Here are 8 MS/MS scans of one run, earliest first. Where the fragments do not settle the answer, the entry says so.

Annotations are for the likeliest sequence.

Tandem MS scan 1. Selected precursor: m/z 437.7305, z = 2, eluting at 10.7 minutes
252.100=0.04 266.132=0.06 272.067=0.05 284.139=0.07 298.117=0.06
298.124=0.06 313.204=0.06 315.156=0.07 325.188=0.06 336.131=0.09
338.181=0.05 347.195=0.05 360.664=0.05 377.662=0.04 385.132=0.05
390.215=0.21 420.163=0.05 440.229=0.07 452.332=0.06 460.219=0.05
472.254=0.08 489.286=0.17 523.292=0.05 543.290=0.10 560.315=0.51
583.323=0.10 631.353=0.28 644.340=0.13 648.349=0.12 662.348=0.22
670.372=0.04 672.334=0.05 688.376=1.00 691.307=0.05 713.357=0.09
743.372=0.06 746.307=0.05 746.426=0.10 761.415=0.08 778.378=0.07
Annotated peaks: [(390.215, "y4"), (489.286, "y5 +V"), (560.315, "y6 +A"), (631.353, "y7 +A"), (688.376, "y8 +G"), (472.254, "y5-NH3"), (543.290, "y6-NH3"), (670.372, "y8-H2O")]
Rank 1: WGAAVGASR
Chance of being right: 98%
Chemical formula: C38H59N13O11
Monoisotopic mass: 873.4457 Da
Bonds covered: 5 of 8

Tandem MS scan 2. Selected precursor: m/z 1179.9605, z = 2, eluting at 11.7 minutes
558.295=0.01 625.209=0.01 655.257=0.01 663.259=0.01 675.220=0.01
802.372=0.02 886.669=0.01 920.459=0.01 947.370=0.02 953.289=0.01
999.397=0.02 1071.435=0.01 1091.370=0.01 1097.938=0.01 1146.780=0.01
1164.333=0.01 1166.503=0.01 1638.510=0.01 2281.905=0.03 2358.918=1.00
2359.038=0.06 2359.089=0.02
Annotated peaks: no ion series assigned
Rank 1: no peptide assigned

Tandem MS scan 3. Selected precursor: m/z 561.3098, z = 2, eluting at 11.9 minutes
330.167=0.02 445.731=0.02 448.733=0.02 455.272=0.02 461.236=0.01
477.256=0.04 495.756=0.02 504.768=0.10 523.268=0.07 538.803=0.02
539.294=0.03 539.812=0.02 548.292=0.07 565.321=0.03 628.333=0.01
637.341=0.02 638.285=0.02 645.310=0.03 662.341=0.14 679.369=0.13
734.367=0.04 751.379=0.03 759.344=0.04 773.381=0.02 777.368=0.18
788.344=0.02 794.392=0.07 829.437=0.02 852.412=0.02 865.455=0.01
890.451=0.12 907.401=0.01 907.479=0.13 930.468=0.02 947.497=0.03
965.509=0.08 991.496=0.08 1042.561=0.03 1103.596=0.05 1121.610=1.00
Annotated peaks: [(565.321, "y4"), (679.369, "y5 +N"), (794.392, "y6 +D"), (907.479, "y7 +L"), (504.768, "y8++ +T"), (628.333, "b6"), (947.497, "b8 +YR"), (477.256, "y3-NH3"), (548.292, "y4-NH3"), (662.341, "y5-NH3"), (777.368, "y6-NH3"), (890.451, "y7-NH3"), (445.731, "y7-NH3++"), (991.496, "y8-NH3"), (495.756, "y8-H2O++"), (773.381, "b7-H2O"), (930.468, "b8-NH3"), (1121.610, "parent"), (330.167, "internal TLD")]
Rank 1: LTLDNAYRR
Chance of being right: 99%
Chemical formula: C48H80N16O15
Monoisotopic mass: 1120.5989 Da
Bonds covered: 7 of 8

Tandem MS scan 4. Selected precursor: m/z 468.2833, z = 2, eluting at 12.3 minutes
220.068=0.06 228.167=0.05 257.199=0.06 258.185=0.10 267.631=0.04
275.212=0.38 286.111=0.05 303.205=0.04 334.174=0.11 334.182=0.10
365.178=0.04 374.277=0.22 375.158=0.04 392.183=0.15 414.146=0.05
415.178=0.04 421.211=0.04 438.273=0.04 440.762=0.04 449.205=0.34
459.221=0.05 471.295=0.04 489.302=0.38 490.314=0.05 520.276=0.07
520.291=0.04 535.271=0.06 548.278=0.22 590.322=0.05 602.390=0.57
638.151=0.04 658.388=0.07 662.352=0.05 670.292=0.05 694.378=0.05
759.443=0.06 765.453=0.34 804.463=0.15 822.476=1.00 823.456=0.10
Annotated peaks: [(275.212, "y2 +KK"), (374.277, "y3 +V"), (489.302, "y4 +D"), (602.390, "y5 +L"), (765.453, "y6 +Y"), (822.476, "y7 +G"), (334.174, "b3 +LGY"), (257.199, "y2-H2O"), (258.185, "y2-NH3"), (471.295, "y4-H2O"), (804.463, "y7-H2O"), (392.183, "internal YLD"), (449.205, "internal GYLD")]
Rank 1: LGYLDVKK
Chance of being right: 98%
Chemical formula: C44H74N10O12
Monoisotopic mass: 934.5488 Da
Bonds covered: 6 of 7

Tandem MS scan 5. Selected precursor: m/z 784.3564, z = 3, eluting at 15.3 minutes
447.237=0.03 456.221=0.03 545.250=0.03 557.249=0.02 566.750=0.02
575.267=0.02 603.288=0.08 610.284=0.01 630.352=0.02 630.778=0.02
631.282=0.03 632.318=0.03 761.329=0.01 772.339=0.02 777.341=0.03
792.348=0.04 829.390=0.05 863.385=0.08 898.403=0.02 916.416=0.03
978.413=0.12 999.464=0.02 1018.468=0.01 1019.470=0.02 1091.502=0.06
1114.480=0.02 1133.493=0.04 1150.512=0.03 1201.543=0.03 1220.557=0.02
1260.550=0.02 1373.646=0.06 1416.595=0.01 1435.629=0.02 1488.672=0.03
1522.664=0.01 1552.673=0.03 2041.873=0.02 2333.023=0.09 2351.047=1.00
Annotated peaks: no ion series assigned
Rank 1: no reliable match

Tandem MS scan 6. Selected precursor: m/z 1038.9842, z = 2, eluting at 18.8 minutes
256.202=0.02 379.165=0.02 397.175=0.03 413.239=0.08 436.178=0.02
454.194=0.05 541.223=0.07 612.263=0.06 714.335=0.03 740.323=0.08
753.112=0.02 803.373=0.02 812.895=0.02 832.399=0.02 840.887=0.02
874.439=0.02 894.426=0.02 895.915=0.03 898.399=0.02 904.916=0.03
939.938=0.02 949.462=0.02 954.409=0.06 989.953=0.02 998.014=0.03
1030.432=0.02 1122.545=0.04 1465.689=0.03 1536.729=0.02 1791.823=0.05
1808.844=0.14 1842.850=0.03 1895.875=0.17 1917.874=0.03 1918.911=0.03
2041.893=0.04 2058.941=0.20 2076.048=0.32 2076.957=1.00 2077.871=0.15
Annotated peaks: no ion series assigned
Rank 1: no peptide assigned

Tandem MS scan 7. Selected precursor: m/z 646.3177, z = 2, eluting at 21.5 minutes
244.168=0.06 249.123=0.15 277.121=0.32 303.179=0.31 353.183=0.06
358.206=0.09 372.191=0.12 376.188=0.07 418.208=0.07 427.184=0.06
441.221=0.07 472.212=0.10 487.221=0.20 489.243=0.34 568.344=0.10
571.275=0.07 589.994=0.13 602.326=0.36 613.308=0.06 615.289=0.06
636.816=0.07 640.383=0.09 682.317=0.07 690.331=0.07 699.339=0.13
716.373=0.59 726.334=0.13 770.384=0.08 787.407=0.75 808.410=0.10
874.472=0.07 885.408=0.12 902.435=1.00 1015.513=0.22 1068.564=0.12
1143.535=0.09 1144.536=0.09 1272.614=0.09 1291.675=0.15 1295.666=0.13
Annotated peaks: no ion series assigned
Rank 1: none found

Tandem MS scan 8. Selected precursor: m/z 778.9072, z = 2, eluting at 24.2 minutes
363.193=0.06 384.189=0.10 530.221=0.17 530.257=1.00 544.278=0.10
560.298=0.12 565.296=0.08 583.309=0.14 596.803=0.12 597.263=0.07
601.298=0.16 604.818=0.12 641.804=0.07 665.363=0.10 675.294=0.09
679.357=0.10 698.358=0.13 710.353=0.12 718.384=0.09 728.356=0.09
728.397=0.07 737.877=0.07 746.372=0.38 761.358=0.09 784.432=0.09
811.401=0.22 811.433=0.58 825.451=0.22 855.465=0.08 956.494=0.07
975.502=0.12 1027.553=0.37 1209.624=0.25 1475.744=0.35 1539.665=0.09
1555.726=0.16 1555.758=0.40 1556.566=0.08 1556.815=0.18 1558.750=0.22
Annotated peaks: no ion series assigned
Rank 1: unassigned

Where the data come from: Enzyme used for proteolysis: trypsin. The measurements were made on timsTOF Pro.